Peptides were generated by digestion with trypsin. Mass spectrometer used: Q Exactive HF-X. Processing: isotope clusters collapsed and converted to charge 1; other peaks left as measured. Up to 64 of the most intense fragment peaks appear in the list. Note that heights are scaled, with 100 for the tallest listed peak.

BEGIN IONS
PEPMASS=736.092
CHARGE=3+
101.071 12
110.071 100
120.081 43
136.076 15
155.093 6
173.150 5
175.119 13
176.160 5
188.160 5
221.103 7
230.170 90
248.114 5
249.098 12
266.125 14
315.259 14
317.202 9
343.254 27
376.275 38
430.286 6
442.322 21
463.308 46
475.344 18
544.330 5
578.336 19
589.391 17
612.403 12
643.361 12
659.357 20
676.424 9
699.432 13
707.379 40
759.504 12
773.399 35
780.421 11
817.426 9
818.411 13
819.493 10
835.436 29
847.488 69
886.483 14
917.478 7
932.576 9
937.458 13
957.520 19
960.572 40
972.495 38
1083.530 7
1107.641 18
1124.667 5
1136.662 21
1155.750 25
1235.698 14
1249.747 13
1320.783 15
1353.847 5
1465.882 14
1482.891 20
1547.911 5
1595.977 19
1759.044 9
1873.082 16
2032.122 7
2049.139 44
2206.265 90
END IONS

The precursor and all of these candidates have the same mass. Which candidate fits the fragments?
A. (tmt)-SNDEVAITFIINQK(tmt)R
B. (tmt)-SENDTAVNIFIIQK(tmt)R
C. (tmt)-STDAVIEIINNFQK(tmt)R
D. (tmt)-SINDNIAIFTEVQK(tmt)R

Best fit: D
Matches among the b and y ions: 3 for A, 3 for B, 3 for C and 13 for D.

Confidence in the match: 99%
Annotation: 175.119 y1; 759.504 y4; 1136.662 y7; 1249.747 y8; 1320.783 y9; 1547.911 y11; 317.202 b1; 430.286 b2; 544.330 b3; 659.357 b4; 773.399 b5; 886.483 b6; 957.520 b7; 2206.265 p; 101.071 immonium Q; 120.081 immonium F; 230.170 whole tag